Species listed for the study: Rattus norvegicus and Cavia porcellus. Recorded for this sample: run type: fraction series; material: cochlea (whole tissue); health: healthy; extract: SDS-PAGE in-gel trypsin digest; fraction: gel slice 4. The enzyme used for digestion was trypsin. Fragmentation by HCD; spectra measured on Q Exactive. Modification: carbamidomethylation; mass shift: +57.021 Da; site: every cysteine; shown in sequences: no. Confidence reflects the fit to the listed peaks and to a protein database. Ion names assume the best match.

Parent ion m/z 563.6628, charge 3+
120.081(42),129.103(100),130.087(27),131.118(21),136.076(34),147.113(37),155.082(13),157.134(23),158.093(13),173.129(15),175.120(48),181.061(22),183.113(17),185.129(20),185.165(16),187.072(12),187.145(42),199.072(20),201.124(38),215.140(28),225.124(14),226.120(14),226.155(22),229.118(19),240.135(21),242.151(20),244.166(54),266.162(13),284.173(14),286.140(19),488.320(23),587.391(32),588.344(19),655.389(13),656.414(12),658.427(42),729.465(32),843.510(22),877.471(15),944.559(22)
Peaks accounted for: y1 +K (147.113), y2 +P (244.166), y7 (877.471), b2 +IQ (242.151), y1-H2O (129.103), y1-NH3 (130.087), y2-H2O (226.155), b2-NH3 (225.124), Imm-Y (136.076)
Proposed peptide: IQTLLDKYNVEKPK (0.90)
PTMs: none; Elemental formula: C77H129N19O23; From protein: Catalase (CAT, Q64405); Residues: 493-506; Protein's organism: Cavia porcellus; Observed mass: 1687.967 Da; Order not shown by the fragments: I1-Q2, T3-K7, Y8-K12